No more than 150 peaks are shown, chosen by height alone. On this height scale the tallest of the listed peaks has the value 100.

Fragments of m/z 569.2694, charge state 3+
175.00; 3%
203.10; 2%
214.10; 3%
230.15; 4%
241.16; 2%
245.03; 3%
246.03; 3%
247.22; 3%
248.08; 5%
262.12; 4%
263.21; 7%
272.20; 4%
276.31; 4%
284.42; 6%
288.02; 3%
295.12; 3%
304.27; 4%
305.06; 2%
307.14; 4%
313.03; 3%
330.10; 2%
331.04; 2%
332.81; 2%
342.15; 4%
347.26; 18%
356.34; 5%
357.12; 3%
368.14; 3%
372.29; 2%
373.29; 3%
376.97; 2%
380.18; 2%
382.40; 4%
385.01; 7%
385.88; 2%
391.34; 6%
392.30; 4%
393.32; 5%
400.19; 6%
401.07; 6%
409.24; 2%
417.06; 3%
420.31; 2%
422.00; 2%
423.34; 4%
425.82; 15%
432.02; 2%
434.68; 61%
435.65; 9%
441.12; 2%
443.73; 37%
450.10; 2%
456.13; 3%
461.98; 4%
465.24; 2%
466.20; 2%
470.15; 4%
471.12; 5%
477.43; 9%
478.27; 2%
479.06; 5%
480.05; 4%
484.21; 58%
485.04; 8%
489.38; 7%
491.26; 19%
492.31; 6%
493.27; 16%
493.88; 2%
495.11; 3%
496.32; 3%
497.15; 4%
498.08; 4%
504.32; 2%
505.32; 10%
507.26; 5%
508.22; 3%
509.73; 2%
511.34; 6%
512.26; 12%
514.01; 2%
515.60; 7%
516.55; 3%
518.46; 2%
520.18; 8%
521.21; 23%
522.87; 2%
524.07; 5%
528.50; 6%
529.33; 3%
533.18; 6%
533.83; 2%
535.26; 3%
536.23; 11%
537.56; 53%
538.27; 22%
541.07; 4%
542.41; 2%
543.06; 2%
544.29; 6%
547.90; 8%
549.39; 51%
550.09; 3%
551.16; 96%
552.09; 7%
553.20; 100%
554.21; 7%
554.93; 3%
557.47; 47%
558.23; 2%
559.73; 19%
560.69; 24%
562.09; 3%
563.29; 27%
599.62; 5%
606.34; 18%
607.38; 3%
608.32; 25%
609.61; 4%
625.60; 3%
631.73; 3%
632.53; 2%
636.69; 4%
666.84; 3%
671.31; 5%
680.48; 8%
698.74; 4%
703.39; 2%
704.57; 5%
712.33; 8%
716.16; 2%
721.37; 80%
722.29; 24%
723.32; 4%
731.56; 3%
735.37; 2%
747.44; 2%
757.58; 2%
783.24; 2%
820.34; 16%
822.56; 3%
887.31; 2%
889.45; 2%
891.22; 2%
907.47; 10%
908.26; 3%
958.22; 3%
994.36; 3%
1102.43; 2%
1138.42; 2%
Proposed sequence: [+229.1629]-HNSGSSSVDDGSATR - 99%
Modified residues: a TMT 6/10/11-plex tag on the N-terminus; Elemental formula: C63[13C]4H109N22[15N]O29; Calculated mass: 1704.7866 Da; Precursor error: -0.1 ppm; Backbone bonds with an ion: 7 of 14; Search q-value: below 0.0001; Protein: E3 ubiquitin-protein ligase RNF19A (RNF19A, Q9NV58); Location: 629-643; Taxon: Homo sapiens; Neutral mass: 1704.786 Da; Stretches of unproven order: H1-S5, G11-S12, A13-R15
Explained peaks: 551.16 -> b9++, 721.37 -> y7, 434.68 -> b7-H2O++, 484.21 -> b8-H2O++, 443.73 -> b7++, 563.29 -> p-H2O+++, 608.32 -> b10++ or b4-NH3, 722.29 -> y7 13C, 491.26 -> y5, 606.34 -> y6, 347.26 -> y3, 820.34 -> y8, 493.27 -> b8++, 907.47 -> y9, 712.33 -> b5, 492.31 -> y5 13C

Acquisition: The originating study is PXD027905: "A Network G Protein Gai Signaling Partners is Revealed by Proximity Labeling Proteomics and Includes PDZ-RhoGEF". The sample derives from Homo sapiens. Proteins were proteolysed with trypsin. Data were collected with CID fragmentation on Orbitrap Fusion. Fragments were measured at unit resolution, so match them within 0.5 m/z.